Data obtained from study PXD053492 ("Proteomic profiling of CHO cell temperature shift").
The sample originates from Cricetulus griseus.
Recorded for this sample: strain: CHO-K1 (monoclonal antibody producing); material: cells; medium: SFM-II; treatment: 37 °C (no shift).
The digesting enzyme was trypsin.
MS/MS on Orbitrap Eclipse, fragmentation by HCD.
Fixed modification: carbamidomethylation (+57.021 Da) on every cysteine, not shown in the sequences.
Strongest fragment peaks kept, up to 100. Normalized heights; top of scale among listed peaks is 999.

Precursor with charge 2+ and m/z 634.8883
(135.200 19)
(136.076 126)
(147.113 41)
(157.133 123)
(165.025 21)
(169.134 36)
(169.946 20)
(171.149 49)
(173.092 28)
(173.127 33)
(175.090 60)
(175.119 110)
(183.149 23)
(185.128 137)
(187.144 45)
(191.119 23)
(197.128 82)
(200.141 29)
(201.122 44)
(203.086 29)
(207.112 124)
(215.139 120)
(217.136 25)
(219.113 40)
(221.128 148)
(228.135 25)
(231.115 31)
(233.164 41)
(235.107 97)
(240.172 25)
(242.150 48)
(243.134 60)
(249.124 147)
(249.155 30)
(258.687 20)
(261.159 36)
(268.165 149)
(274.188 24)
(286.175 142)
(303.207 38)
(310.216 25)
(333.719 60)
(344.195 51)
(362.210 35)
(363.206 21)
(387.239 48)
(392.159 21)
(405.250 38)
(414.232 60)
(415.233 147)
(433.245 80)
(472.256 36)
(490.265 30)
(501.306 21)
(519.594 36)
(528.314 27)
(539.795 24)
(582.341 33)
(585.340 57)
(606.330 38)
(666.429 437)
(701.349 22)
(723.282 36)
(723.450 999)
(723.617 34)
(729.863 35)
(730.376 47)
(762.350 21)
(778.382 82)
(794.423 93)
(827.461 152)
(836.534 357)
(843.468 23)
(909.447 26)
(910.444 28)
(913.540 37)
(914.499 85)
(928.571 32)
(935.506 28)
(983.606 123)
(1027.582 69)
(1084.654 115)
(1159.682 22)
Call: ALTFLGPPVVVR 0.99
PTMs: none; Formula: C61H101N15O14; Explained intensity: 62%; Protein match: Dihydroorotate dehydrogenase (quinone), mitochondrial (Dhodh, G3HAH3); Species: Cricetulus griseus
Marked peaks:
157.133 a2
169.134 internal PV-CO
175.119 y1
185.128 b2
187.144 internal LT-CO
197.128 internal PV
215.139 internal LT
221.128 internal TF-CO
231.115 internal TF-H2O
233.164 internal FL-CO
249.124 internal TF
261.159 internal FL
268.165 b3-H2O
274.188 y2
286.175 b3
333.719 y6++
344.195 internal LTF-H2O
362.210 internal LTF
405.250 a4
415.233 b4-H2O
433.245 b4
528.314 b5-H2O
585.340 b6-H2O
666.429 y6
723.450 y7
836.534 y8
983.606 y9
1084.654 y10